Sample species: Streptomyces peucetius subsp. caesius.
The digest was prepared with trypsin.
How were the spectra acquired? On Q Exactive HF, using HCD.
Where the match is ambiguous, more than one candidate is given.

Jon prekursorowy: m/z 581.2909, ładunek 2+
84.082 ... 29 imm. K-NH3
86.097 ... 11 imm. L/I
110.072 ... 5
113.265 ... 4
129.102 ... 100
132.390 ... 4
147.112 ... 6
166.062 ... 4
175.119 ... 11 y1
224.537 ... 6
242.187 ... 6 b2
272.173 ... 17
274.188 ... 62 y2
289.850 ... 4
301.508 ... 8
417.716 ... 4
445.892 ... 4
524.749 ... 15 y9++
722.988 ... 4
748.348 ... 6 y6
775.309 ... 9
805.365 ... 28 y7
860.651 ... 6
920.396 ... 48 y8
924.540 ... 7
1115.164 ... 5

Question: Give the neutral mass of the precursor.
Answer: From (m/z − 1.00728) × 2 we get 1160.567 Da.

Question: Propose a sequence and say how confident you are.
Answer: {"IKDGTEEDVR": "confident"}

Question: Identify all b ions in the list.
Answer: b2.

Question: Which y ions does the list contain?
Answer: y1, y2, y6, y7, y8 and y9.